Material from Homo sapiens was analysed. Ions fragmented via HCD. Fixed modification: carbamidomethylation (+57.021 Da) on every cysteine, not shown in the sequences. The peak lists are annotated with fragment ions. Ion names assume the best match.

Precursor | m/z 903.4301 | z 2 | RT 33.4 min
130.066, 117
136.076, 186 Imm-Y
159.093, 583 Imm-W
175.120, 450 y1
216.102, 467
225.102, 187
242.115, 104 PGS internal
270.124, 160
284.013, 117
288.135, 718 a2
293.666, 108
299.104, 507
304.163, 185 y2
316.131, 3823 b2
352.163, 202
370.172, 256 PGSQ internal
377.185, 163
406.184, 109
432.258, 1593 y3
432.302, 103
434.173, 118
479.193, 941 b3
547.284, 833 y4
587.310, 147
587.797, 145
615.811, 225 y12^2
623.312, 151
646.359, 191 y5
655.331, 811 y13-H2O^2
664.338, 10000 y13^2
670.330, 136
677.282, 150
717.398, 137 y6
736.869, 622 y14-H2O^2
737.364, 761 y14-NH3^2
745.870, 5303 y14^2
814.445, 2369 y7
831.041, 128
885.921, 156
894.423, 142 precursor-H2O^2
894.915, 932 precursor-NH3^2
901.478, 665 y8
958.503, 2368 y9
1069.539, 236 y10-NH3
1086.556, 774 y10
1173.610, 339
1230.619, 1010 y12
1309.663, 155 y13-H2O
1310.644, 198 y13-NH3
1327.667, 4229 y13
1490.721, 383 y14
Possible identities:
- WEYPGSQGSPAVDKER (99%)
Mods: none | Chemical formula: C79H116N22O27 | Intensity explained: 92% | Backbone bonds with an ion: 13 of 15 | From protein: Chitotriosidase-1 (CHIT1, Q13231) | Protein's organism: Homo sapiens | Residues whose order the peaks leave open: W1-E2, G5-S6